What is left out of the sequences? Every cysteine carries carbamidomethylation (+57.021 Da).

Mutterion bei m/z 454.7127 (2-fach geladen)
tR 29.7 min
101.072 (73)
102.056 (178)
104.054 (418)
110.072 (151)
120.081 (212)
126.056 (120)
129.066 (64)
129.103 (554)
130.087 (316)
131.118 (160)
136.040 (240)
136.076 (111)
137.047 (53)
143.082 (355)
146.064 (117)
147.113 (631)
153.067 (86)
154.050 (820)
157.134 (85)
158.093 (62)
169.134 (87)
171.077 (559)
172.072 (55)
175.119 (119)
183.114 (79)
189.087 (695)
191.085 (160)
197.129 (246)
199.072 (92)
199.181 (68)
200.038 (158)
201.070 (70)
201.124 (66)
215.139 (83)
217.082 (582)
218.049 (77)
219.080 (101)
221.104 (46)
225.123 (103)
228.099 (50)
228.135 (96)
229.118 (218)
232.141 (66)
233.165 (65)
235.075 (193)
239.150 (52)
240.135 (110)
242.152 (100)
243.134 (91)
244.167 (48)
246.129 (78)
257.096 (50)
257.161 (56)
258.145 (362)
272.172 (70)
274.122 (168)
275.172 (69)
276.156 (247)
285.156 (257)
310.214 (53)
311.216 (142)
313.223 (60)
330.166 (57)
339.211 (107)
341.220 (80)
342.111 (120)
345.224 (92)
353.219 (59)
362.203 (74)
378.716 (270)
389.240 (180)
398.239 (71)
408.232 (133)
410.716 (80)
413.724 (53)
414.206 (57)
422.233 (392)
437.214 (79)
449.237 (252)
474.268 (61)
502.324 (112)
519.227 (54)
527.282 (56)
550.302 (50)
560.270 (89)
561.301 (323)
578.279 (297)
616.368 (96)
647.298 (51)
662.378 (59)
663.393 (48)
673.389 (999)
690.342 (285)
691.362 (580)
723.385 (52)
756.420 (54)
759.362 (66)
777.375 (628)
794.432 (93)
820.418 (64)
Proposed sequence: MSESELGR
Probability: 90%
Modifications: none
Chemical formula: C35H61N11O15S
Precursor mass error: +4.3 ppm
Backbone bonds with an ion: 7 of 7
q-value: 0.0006
Source protein: MICOS complex subunit MIC10 (MICOS10, Q5TGZ0)
Species: Homo sapiens
Observed mass: 907.411 Da
Peak identities: {"777.375": "y7", "104.054": "Imm-M", "561.301": "y5", "690.342": "y6", "102.056": "Imm-E", "191.085": "a2", "175.119": "y1", "219.080": "b2", "345.224": "y3", "201.070": "b2-H2O", "232.141": "y2", "759.362": "y7-H2O", "158.093": "y1-NH3", "474.268": "y4"}

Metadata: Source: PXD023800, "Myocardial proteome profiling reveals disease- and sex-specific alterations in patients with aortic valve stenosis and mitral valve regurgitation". This one is from Homo sapiens. Sample conditions: run type: pooled QC; method: Q Exactive HF-X, label-free data-dependent acquisition, unfractionated. For digestion, trypsin was used. Fragmentation: HCD.